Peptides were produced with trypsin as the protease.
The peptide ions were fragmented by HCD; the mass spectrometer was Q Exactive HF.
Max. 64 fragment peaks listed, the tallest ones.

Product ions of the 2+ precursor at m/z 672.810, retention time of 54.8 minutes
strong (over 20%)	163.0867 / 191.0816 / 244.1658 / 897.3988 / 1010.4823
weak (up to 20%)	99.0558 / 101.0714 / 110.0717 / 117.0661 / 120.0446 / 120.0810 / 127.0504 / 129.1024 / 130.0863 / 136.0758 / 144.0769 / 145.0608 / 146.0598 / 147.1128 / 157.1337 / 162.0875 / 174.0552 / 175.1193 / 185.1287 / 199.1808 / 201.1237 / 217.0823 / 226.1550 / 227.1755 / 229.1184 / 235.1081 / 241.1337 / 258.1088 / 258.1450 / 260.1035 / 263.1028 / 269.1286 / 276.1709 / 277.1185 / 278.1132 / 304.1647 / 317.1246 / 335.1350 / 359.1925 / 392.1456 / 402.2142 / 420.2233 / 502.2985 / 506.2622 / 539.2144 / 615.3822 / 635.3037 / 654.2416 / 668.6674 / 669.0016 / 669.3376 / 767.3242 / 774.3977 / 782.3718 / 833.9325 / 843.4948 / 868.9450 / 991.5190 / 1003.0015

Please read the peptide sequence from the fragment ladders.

The uncharged mass of the precursor at m/z 672.810 (2+) is 1343.605 Da.

y ions in order from the C-terminus, measured from water plus a proton (19.018):
y1 147.1128: +128.0950 = K
y2 244.1658: +97.0530 = P
y3 359.1925: +115.0267 = D
y4 506.2622: +147.0697 = F
y5 635.3037: +129.0415 = E
y6 782.3718: +147.0681 = F
y7 897.3988: +115.0270 = D
y8 1010.4823: +113.0835 = L/I
Subtracting the last y ion from MH+: 334.13 = a gap, left open

b series from the N-terminal end, starting value H+ (1.007):
b2 145.0608: +144.0535 = a mass that would fit G + S
b3 335.1350: +190.0742 = W(+3.99)

What the steps support is (144.0535 Da)W[Trp->Kynurenin]LDFEFDPK; they leave the rest open. Each L may be isoleucine.

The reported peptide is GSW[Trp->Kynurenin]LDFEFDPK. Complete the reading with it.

144.0535 Da is GS, whose residues add up to 144.053.
Its calculated mass is 1343.603 Da, and the precursor gives 1343.605.

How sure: strong
What each peak is: y1 +K = 147.11, y2 +P = 244.17, y3 +D = 359.19, y4 +F = 506.26, y5 +E = 635.30, y6 +F = 782.37, y7 +D = 897.40, y8 +L = 1010.48, b2 +GS = 145.06, b3 +W[Trp->Kynurenin] = 335.14, y1-18 = 129.10, y1-17 = 130.09, y2-18 = 226.16, b2-18 = 127.05, b3-18 = 317.12, a2 = 117.07, int. LD-28 = 201.12, int. LD = 229.12, int. DF-28 = 235.11, int. SW[Trp->Kynurenin]-18 = 260.10, int. DF = 263.10, int. W[Trp->Kynurenin]L-28 = 276.17, int. FE = 277.12, int. SW[Trp->Kynurenin] = 278.11, int. W[Trp->Kynurenin]L = 304.16, int. DFE = 392.15, int. DFEF = 539.21, F immonium = 120.08